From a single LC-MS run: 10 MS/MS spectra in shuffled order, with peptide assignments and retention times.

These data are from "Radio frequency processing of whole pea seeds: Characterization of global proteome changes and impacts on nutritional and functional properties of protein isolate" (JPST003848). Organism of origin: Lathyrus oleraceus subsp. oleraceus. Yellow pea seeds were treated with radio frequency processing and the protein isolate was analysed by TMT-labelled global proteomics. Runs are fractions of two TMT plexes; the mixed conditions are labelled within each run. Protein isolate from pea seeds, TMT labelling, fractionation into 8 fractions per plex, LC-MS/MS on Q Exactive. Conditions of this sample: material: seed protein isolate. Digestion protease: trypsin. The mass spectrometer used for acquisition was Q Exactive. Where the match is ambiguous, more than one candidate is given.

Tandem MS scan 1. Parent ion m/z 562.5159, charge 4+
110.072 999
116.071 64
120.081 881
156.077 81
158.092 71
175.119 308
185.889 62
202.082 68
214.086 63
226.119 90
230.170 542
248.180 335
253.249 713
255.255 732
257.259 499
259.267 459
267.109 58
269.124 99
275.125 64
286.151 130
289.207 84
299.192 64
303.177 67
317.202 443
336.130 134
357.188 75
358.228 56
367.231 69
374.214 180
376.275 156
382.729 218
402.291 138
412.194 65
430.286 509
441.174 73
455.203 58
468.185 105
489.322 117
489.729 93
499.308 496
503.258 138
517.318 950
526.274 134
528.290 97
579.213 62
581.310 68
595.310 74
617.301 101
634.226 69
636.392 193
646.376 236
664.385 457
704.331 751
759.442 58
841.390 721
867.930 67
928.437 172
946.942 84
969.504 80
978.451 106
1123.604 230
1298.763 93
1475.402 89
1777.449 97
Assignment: (+229.16)-SISFM(+15.99)QSNEHHSNEAQR
Probability: 99%
Fragment ions: 175.119 -> y1 +R; 303.177 -> y2 +Q; 374.214 -> y3 +A; 503.258 -> y4 +E; 617.301 -> y5 +N; 704.331 -> y6 +S; 841.390 -> y7 +H; 978.451 -> y8 +H; 489.729 -> y8++; 317.202 -> b1 +(+229.16)-S; 430.286 -> b2 +I; 517.318 -> b3 +S; 664.385 -> b4 +F; 158.092 -> y1-NH3; 286.151 -> y2-NH3; 357.188 -> y3-NH3; 412.194 -> y7-H2O++; 499.308 -> b3-H2O; 646.376 -> b4-H2O; 289.207 -> a1; 402.291 -> a2; 489.322 -> a3; 636.392 -> a4; 202.082 -> internal SN; 267.109 -> internal EH; 275.125 -> internal HH; 468.185 -> internal SNEH; 110.072 -> immonium H; 120.081 -> immonium F; 230.170 -> tag ion
RT: 22.8 min

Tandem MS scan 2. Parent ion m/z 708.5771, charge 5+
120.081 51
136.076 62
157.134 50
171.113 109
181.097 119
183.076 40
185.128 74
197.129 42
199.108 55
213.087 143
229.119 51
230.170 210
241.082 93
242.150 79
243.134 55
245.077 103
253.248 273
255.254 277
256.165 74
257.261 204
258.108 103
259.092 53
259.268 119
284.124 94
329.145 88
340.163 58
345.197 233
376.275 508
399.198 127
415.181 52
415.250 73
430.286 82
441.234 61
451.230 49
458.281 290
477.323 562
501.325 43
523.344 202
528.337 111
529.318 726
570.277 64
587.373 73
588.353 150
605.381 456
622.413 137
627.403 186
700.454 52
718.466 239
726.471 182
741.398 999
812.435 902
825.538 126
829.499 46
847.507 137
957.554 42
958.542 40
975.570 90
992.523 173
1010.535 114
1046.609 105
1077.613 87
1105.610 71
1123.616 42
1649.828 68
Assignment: (+229.16)-DIAPDAPTLEETNANLDEVAALAQELQTK(+229.16)
Probability: 99%
Fragment ions: 376.275 -> y1 +K(+229.16); 477.323 -> y2 +T; 605.381 -> y3 +Q; 718.466 -> y4 +L; 847.507 -> y5 +E; 975.570 -> y6 +Q; 1046.609 -> y7 +A; 345.197 -> b1 +(+229.16)-D; 458.281 -> b2 +I; 529.318 -> b3 +A; 741.398 -> b5 +PD; 812.435 -> b6 +A; 1010.535 -> b8 +PT; 1123.616 -> b9 +L; 587.373 -> y3-H2O; 588.353 -> y3-NH3; 700.454 -> y4-H2O; 829.499 -> y5-H2O; 415.250 -> y5-H2O++; 957.554 -> y6-H2O; 958.542 -> y6-NH3; 992.523 -> b8-H2O; 1105.610 -> b9-H2O; 1649.828 -> b14-H2O; 430.286 -> a2; 501.325 -> a3; 157.134 -> internal IA-CO; 171.113 -> internal VA; 181.097 -> internal PT-H2O; 185.128 -> internal IA; 199.108 -> internal PT; 213.087 -> internal PD; 229.119 -> internal LD; 241.082 -> internal EE-H2O; 242.150 -> internal LQ; 243.134 -> internal LE; 245.077 -> internal DE; 256.165 -> internal AAL; 258.108 -> internal QE; 259.092 -> internal EE; 284.124 -> internal APD; 329.145 -> internal AQE; 415.181 -> internal DEVA; 441.234 -> internal PTLE; 570.277 -> internal PTLEE; 230.170 -> tag ion
Apparently also in the isolation window: (+229.16)-GQLVVVPQNFVVAEQAGEEEGLEYVVFK(+229.16), 5+, precursor 707.99. Ions: 523.344 -> y2; 528.337 -> b3; 622.413 -> y3; 627.403 -> b4; 726.471 -> b5; 825.538 -> b6
RT: 93.8 min

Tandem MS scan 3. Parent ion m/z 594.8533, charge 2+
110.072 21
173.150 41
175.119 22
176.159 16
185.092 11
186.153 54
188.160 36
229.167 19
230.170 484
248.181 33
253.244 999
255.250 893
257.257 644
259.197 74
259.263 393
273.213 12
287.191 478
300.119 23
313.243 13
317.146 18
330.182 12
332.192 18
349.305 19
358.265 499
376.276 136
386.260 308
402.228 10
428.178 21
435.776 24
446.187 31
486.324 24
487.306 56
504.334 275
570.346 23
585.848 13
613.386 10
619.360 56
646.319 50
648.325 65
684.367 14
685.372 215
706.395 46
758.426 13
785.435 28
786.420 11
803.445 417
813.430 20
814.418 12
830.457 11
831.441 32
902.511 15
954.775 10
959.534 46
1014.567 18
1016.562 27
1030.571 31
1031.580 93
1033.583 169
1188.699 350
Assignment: (+229.16)-GVPSDQK(+229.16)
Probability: 99%
Fragment ions: 376.276 -> y1 +K(+229.16); 504.334 -> y2 +Q; 619.360 -> y3 +D; 706.395 -> y4 +S; 803.445 -> y5 +P; 402.228 -> y5++; 902.511 -> y6 +V; 287.191 -> b1 +(+229.16)-G; 386.260 -> b2 +V; 570.346 -> b4 +PS; 685.372 -> b5 +D; 813.430 -> b6 +Q; 486.324 -> y2-H2O; 487.306 -> y2-NH3; 785.435 -> y5-H2O; 786.420 -> y5-NH3; 259.197 -> a1; 358.265 -> a2; 585.848 -> parent-H2O++; 1188.699 -> parent; 300.119 -> internal PSD; 428.178 -> internal PSDQ; 230.170 -> tag ion
RT: 27.5 min

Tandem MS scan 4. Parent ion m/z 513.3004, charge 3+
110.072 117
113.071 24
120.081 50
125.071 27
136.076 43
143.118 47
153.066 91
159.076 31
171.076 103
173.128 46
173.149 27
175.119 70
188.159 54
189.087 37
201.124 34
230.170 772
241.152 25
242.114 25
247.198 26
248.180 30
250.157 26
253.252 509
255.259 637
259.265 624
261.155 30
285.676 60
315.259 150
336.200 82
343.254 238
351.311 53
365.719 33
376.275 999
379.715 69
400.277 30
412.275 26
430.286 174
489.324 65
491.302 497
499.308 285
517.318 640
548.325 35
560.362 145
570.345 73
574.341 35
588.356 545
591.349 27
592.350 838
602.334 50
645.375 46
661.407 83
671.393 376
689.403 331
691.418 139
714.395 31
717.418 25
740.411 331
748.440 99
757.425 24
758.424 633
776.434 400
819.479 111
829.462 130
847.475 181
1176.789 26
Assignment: (+229.16)-ISSATSAVTDK(+229.16)
Probability: 99%
Fragment ions: 376.275 -> y1 +K(+229.16); 491.302 -> y2 +D; 592.350 -> y3 +T; 691.418 -> y4 +V; 343.254 -> b1 +(+229.16)-I; 430.286 -> b2 +S; 517.318 -> b3 +S; 588.356 -> b4 +A; 689.403 -> b5 +T; 776.434 -> b6 +S; 847.475 -> b7 +A; 574.341 -> y3-H2O; 412.275 -> b2-H2O; 499.308 -> b3-H2O; 570.345 -> b4-H2O; 671.393 -> b5-H2O; 758.424 -> b6-H2O; 829.462 -> b7-H2O; 315.259 -> a1; 489.324 -> a3; 560.362 -> a4; 661.407 -> a5; 748.440 -> a6; 819.479 -> a7; 159.076 -> internal SA; 171.076 -> internal TS-H2O; 173.128 -> internal VT-CO; 189.087 -> internal TS; 201.124 -> internal VT; 230.170 -> tag ion
RT: 43.3 min

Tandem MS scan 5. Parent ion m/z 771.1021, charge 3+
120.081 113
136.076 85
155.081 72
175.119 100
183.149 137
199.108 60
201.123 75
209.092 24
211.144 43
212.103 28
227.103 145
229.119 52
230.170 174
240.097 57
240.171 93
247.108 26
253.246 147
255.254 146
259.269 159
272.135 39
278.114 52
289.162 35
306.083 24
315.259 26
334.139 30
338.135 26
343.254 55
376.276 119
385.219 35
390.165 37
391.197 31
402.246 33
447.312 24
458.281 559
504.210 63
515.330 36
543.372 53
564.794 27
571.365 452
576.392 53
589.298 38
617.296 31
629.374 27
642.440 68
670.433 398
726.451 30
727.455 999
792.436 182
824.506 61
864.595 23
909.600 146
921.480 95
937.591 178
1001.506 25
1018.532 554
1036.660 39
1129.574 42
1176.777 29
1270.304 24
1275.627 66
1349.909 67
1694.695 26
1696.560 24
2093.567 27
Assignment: (+229.16)-LDLVGPIVEQPEYNLLNR
Probability: 99%
Fragment ions: 175.119 -> y1 +R; 289.162 -> y2 +N; 402.246 -> y3 +L; 515.330 -> y4 +L; 629.374 -> y5 +N; 792.436 -> y6 +Y; 921.480 -> y7 +E; 1018.532 -> y8 +P; 1275.627 -> y10 +EQ; 343.254 -> b1 +(+229.16)-L; 458.281 -> b2 +D; 571.365 -> b3 +L; 670.433 -> b4 +V; 727.455 -> b5 +G; 824.506 -> b6 +P; 937.591 -> b7 +I; 1036.660 -> b8 +V; 272.135 -> y2-NH3; 385.219 -> y3-NH3; 1001.506 -> y8-NH3; 1129.574 -> y9-NH3; 564.794 -> y9-H2O++; 315.259 -> a1; 543.372 -> a3; 642.440 -> a4; 909.600 -> a7; 155.081 -> internal GP; 183.149 -> internal PI-CO; 199.108 -> internal PE-CO; 201.123 -> internal DL-CO; 209.092 -> internal PE-H2O; 211.144 -> internal PI; 227.103 -> internal PE; 229.119 -> internal DL; 278.114 -> internal YN; 390.165 -> internal PEY; 391.197 -> internal YNL; 504.210 -> internal PEYN; 617.296 -> internal PEYNL; 136.076 -> immonium Y; 230.170 -> tag ion
RT: 84.8 min

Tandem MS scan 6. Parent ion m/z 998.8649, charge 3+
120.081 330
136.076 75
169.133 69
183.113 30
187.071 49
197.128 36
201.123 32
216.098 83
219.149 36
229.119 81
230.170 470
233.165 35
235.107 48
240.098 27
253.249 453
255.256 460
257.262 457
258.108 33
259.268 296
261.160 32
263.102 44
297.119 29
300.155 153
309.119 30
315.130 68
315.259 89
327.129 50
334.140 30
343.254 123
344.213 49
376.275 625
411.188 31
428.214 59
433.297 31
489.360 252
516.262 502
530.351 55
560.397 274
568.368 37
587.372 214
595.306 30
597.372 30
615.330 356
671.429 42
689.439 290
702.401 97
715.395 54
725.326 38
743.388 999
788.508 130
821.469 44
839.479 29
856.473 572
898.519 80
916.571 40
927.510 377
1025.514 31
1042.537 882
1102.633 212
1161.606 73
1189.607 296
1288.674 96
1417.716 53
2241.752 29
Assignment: (+229.16)-NGDVQLADFVESQFLGEQVEAIK(+229.16)
Probability: 99%
Fragment ions: 376.275 -> y1 +K(+229.16); 489.360 -> y2 +I; 560.397 -> y3 +A; 689.439 -> y4 +E; 788.508 -> y5 +V; 916.571 -> y6 +Q; 1102.633 -> y8 +GE; 344.213 -> b1 +(+229.16)-N; 516.262 -> b3 +GD; 615.330 -> b4 +V; 743.388 -> b5 +Q; 856.473 -> b6 +L; 927.510 -> b7 +A; 1042.537 -> b8 +D; 1189.607 -> b9 +F; 1288.674 -> b10 +V; 1417.716 -> b11 +E; 671.429 -> y4-H2O; 1025.514 -> b8-NH3; 715.395 -> a5; 1161.606 -> a9; 187.071 -> internal AD; 201.123 -> internal VE-CO; 216.098 -> internal SQ; 229.119 -> internal VE; 233.165 -> internal FL-CO; 235.107 -> internal DF-CO; 240.098 -> internal EQ-H2O; 258.108 -> internal EQ; 261.160 -> internal FL; 263.102 -> internal DF; 297.119 -> internal GEQ-H2O; 300.155 -> internal LAD; 315.130 -> internal GEQ; 334.140 -> internal ADF; 428.214 -> internal QLAD; 120.081 -> immonium F; 230.170 -> tag ion
RT: 90.7 min

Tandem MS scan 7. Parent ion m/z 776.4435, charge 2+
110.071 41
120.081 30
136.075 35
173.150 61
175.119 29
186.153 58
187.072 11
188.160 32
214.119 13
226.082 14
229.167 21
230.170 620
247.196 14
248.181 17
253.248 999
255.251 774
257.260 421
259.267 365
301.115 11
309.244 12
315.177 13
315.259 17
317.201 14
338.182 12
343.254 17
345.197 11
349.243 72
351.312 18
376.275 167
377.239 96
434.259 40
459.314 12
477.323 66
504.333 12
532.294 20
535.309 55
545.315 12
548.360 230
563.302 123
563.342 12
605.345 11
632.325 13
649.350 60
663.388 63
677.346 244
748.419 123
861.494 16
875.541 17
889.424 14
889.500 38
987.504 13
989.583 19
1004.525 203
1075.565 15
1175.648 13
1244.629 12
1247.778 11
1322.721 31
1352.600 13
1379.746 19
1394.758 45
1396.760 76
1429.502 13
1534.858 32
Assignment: (+229.16)-FGENVLDATK(+229.16)
Probability: 99%
Fragment ions: 376.275 -> y1 +K(+229.16); 477.323 -> y2 +T; 548.360 -> y3 +A; 663.388 -> y4 +D; 875.541 -> y6 +VL; 989.583 -> y7 +N; 1175.648 -> y9 +GE; 377.239 -> b1 +(+229.16)-F; 434.259 -> b2 +G; 563.302 -> b3 +E; 677.346 -> b4 +N; 889.500 -> b6 +VL; 1004.525 -> b7 +D; 1075.565 -> b8 +A; 459.314 -> y2-H2O; 987.504 -> b7-NH3; 349.243 -> a1; 535.309 -> a3; 649.350 -> a4; 301.115 -> internal GEN; 120.081 -> immonium F; 230.170 -> tag ion
RT: 56.2 min

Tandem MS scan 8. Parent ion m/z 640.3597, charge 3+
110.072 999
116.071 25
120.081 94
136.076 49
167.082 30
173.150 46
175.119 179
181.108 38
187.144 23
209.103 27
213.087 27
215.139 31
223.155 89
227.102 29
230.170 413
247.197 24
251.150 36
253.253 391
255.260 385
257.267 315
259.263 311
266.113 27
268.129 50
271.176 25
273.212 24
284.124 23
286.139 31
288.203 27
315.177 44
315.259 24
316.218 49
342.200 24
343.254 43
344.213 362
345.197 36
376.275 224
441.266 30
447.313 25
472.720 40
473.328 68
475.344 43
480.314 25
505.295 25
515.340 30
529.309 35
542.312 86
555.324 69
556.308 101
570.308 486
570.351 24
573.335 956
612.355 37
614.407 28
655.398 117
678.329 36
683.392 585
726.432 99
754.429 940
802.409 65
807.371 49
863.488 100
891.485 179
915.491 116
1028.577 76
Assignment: (+229.16)-NPELAHILNDPSTLR
Probability: 99%
Fragment ions: 175.119 -> y1 +R; 288.203 -> y2 +L; 573.335 -> y5 +PST; 802.409 -> y7 +ND; 915.491 -> y8 +L; 1028.577 -> y9 +I; 344.213 -> b1 +(+229.16)-N; 441.266 -> b2 +P; 570.308 -> b3 +E; 683.392 -> b4 +L; 754.429 -> b5 +A; 891.485 -> b6 +H; 271.176 -> y2-NH3; 555.324 -> y5-H2O; 556.308 -> y5-NH3; 316.218 -> a1; 542.312 -> a3; 655.398 -> a4; 726.432 -> a5; 863.488 -> a6; 181.108 -> internal AH-CO; 187.144 -> internal TL-CO; 209.103 -> internal AH; 213.087 -> internal DP; 215.139 -> internal TL; 223.155 -> internal HI-CO; 227.102 -> internal PE; 251.150 -> internal HI; 268.129 -> internal PST-H2O; 286.139 -> internal PST; 110.072 -> immonium H; 230.170 -> tag ion
RT: 54.4 min

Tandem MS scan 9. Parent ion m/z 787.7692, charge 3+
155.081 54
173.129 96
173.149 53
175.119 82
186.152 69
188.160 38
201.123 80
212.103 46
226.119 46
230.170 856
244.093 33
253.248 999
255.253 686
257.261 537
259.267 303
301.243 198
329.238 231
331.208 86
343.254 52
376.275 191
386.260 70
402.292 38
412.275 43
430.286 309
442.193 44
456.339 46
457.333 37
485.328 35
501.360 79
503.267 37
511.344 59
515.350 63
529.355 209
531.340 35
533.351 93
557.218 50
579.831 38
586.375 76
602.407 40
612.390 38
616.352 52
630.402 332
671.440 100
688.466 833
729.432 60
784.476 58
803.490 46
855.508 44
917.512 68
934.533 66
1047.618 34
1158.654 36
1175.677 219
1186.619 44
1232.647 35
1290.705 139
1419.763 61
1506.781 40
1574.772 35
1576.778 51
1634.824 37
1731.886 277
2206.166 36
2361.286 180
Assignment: (+229.16)-VTVTPGATDDQIMDGVRK(+229.16)
Probability: 99%
Fragment ions: 376.275 -> y1 +K(+229.16); 688.466 -> y4 +GVR; 803.490 -> y5 +D; 934.533 -> y6 +M; 1047.618 -> y7 +I; 1175.677 -> y8 +Q; 1290.705 -> y9 +D; 1506.781 -> y11 +TD; 1634.824 -> y13 +GA; 1731.886 -> y14 +P; 329.238 -> b1 +(+229.16)-V; 430.286 -> b2 +T; 529.355 -> b3 +V; 630.402 -> b4 +T; 784.476 -> b6 +PG; 855.508 -> b7 +A; 1186.619 -> b10 +TDD; 515.350 -> y2-NH3; 671.440 -> y4-NH3; 917.512 -> y6-NH3; 1158.654 -> y8-NH3; 579.831 -> y8-NH3++; 412.275 -> b2-H2O; 511.344 -> b3-H2O; 612.390 -> b4-H2O; 301.243 -> a1; 402.292 -> a2; 501.360 -> a3; 602.407 -> a4; 2361.286 -> parent; 155.081 -> internal PG; 173.129 -> internal TV-CO; 201.123 -> internal TV; 226.119 -> internal PGA; 244.093 -> internal DQ; 442.193 -> internal PGATD; 557.218 -> internal PGATDD; 230.170 -> tag ion
RT: 52.5 min

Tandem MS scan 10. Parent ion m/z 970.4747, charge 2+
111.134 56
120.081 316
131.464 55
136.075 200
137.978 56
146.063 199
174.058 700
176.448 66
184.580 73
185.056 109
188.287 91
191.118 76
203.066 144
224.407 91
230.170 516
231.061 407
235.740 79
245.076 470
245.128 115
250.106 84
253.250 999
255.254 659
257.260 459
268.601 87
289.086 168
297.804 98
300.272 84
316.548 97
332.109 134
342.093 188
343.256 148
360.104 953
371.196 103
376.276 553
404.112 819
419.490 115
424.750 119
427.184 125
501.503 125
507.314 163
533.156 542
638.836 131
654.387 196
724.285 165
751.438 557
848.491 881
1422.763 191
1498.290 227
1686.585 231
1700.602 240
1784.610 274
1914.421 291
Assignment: (+42.01)-MDDEIAFDLPPFMK(+229.16)
Probability: 99%
Fragment ions: 376.276 -> y1 +K(+229.16); 507.314 -> y2 +M; 654.387 -> y3 +F; 751.438 -> y4 +P; 848.491 -> y5 +P; 174.058 -> b1 +(+42.01)-M; 289.086 -> b2 +D; 404.112 -> b3 +D; 533.156 -> b4 +E; 146.063 -> a1; 342.093 -> internal DDE-H2O; 360.104 -> internal DDE; 120.081 -> immonium F; 230.170 -> tag ion
RT: 102.6 min